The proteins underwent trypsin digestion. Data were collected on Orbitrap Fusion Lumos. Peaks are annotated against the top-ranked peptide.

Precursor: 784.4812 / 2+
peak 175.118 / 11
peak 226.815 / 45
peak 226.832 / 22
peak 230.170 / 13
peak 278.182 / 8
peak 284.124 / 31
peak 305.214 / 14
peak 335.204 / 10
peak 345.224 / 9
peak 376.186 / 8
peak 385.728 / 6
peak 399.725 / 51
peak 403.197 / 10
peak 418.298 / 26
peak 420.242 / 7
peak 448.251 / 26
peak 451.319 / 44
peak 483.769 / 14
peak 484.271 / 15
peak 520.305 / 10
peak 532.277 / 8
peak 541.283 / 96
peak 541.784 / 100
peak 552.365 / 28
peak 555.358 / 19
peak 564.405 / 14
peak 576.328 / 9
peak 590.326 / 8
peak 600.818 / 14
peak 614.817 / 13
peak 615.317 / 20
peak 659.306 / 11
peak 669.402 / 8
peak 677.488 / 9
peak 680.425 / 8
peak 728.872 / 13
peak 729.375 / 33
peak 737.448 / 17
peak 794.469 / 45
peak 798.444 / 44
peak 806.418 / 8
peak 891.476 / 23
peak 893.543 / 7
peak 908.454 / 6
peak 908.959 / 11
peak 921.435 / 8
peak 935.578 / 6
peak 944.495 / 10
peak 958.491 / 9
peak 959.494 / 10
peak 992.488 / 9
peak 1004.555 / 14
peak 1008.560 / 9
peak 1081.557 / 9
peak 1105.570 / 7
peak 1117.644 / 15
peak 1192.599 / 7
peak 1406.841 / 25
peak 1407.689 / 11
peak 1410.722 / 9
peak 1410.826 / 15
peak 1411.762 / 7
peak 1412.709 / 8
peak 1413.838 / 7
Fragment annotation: 451.319 is y1 | 564.405 is y2 | 677.488 is y3 | 935.578 is y5 | 520.305 is b2 | 891.476 is b5 | 1004.555 is b6 | 1117.644 is b7 | 305.214 is whole tag
Candidate sequences: {"(+304.21)-SQLEEIIK(+304.21)": "strong, 90%"}
Mods: a TMTpro tag on the N-terminus and a TMTpro tag on K8
Calculated monoisotopic mass: 1566.9478 Da
Share of listed intensity explained: 13%
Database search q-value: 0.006
Measured neutral mass: 1566.948 Da